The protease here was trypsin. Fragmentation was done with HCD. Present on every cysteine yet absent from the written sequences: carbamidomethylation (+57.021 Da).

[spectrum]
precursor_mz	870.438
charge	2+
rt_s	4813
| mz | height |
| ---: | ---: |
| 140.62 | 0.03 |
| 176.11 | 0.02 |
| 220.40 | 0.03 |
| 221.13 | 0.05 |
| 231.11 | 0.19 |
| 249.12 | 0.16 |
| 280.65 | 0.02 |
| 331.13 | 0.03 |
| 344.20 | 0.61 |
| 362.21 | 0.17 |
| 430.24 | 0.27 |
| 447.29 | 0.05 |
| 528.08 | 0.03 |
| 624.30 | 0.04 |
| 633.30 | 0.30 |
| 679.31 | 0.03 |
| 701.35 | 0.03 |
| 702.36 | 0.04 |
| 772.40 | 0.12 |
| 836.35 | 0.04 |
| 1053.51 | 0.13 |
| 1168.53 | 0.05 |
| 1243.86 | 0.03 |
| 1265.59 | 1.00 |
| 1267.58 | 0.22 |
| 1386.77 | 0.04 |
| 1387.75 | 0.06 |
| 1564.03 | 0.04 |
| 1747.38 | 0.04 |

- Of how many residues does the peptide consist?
  Residues: 17.

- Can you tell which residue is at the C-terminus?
  Arginine, i.e. R.

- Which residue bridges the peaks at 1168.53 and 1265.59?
  Observed difference: 97.06. Matching residue: proline (P). Residue mass: 97.05.

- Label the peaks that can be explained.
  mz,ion
430.24,y4
701.35,y7 +AAE
772.40,y8 +A
1053.51,y11 +SGH
1168.53,y12 +D
1265.59,y13 +P
633.30,y13 2+
249.12,b2 +FT
362.21,b3 +I
624.30,y13-H2O 2+
231.11,b2-H2O
344.20,b3-H2O
221.13,a2

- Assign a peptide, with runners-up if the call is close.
  FTIIPDSGHAAAEPGTR [confident]

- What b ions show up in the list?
  b2 and b3.